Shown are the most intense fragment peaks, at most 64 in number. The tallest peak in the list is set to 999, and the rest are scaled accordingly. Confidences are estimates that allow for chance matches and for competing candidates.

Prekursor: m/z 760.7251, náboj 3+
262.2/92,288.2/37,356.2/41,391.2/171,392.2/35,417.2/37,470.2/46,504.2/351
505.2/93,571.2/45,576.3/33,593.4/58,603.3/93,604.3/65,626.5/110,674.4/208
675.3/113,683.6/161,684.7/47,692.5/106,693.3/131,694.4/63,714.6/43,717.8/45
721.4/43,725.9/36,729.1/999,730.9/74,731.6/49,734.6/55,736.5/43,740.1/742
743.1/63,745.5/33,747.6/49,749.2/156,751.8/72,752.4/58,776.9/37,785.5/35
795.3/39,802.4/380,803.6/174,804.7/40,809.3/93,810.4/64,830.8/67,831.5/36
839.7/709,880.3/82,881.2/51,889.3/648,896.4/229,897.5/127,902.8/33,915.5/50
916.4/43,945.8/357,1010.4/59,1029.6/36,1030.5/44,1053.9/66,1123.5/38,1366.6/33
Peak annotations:
m/z 740.1: b11++
m/z 839.7: b13++
m/z 889.3: b14++
m/z 802.4: y7
m/z 945.8: b15++
m/z 504.2: y4
m/z 896.4: b6
m/z 674.4: y6
m/z 391.2: y3
m/z 683.6: b10++
m/z 693.3: y12++
m/z 675.3: y6 iso1
m/z 626.5: b9++
m/z 603.3: y5
m/z 809.3: b5
m/z 505.2: y4 iso1
m/z 262.2: y2
m/z 880.3: b14-H2O++ or b14-NH3++
m/z 730.9: b11-H2O++
m/z 593.4: b3
m/z 915.5: y8
m/z 736.5: y13++
m/z 1029.6: y9
m/z 392.2: y3 iso1
Shortlist:
1) [TMT6plex]-SYLTDSPEENIQAVIESR, probability 99%
Mods: a TMT 6/10/11-plex tag on the N-terminus
Molecular formula: C95[13C]4H159N24[15N]O36
Monoisotopic mass: 2279.1484 Da
Share of listed intensity explained: 61%
Bonds covered: 11 of 17

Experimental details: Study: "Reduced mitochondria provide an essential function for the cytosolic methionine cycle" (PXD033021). Species of origin: Paratrimastix pyriformis. The proteins were cleaved with trypsin. MS2 spectra: CID, acquired on Orbitrap Fusion. Fragment tolerance: 0.5 m/z.